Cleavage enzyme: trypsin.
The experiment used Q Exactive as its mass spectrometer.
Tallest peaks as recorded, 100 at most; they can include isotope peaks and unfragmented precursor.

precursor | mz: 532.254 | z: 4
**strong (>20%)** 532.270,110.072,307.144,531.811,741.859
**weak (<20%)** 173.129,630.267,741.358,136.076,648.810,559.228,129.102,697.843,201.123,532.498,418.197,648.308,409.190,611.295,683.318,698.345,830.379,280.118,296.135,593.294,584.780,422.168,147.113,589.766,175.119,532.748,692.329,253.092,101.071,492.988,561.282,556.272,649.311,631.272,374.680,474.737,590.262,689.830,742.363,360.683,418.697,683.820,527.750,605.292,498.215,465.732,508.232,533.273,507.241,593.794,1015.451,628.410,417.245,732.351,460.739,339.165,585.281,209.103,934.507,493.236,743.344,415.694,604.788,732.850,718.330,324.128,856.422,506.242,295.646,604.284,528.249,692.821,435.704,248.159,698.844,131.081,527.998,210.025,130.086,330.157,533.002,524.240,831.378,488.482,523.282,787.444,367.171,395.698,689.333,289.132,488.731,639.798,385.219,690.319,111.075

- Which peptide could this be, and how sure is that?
  1. TGHAMLHSLYGQSLAHDC(cam)K (confidence 99%)

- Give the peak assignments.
  immonium Q (101.071); immonium H (110.072); immonium H M+1 (111.075); y1-H2O (129.102); y1-NH3 (130.086); a2 (131.081); immonium Y (136.076); y1 (147.113); SL-CO internal (173.129); SL internal (201.123); HA internal (209.103); HD internal (253.092); y4++ (280.118); y2-H2O (289.132); b3 (296.135); y2 (307.144); AHD internal (324.128); b4 (367.171); b7++ (374.680); b8-H2O++ (409.190); y7++ (415.694); b8++ (418.197); b8++ M+1 (418.697); y3 (422.168); b9-H2O++ (465.732); b9++ (474.737); b5 (498.215); y9++ (508.232); precursor-H2O++++ (527.750); precursor-NH3++++ (527.998); precursor-NH3++++ M+1 (528.249); b10++ (556.272); y4 (559.228); b11++ (584.780); b11++ M+1 (585.281); y10++ (589.766); y10++ M+1 (590.262); b6-H2O (593.294); b6 (611.295); y5 (630.267); y5 M+1 (631.272); b12-H2O++ (639.798); b12++ (648.810); b12++ M+1 (649.311); b13-H2O++ (683.318); b13-H2O++ M+1 (683.820); y12++ (689.830); b13++ (692.329); y6 (743.344); y7 (830.379); y7 M+1 (831.378); y9 (1015.451)